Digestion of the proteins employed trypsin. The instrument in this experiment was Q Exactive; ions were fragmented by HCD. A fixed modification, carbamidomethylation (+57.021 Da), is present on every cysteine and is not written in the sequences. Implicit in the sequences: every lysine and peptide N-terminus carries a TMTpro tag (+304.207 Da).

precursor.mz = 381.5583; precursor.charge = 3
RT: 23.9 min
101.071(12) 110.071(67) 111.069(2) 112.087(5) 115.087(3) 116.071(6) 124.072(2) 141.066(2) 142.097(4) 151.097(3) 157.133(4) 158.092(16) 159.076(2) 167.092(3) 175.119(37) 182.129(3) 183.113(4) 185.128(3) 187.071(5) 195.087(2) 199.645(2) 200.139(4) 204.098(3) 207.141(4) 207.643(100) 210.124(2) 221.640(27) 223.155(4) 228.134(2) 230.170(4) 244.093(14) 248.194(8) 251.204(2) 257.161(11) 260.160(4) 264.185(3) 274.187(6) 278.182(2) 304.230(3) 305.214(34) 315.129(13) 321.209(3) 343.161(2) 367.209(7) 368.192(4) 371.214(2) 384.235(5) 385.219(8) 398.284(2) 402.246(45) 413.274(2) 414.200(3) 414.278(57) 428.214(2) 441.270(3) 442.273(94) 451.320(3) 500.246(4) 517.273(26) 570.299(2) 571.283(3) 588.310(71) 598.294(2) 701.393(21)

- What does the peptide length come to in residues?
  Length: 7 residues.

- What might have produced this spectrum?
  HIADQVR (99%)

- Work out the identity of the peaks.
  101.071 [imm Q], 110.071 [imm H], 112.087 [imm R-NH3], 157.133 [internal IA-CO], 158.092 [y1-NH3], 159.076 [internal AD-CO], 175.119 [y1], 185.128 [internal IA], 187.071 [internal AD], 200.139 [internal QV-CO], 221.640 [b1++], 228.134 [internal QV], 244.093 [internal DQ], 257.161 [y2-NH3], 274.187 [y2], 278.182 [b2++], 305.214 [cleaved tag], 315.129 [internal ADQ], 343.161 [internal DQV], 371.214 [b4++], 384.235 [y3-H2O], 385.219 [y3-NH3], 402.246 [y3], 414.200 [internal ADQV], 414.278 [a1], 428.214 [internal IADQ], 442.273 [b1], 500.246 [y4-NH3], 517.273 [y4], 570.299 [y5-H2O], 571.283 [y5-NH3], 588.310 [y5], 701.393 [y6]

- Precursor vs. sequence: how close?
  The mass error is +0.2 ppm, as the calculated m/z is 381.5582.

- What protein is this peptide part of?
  Cystatin-B (CSTB, P04080), residues 18 to 24.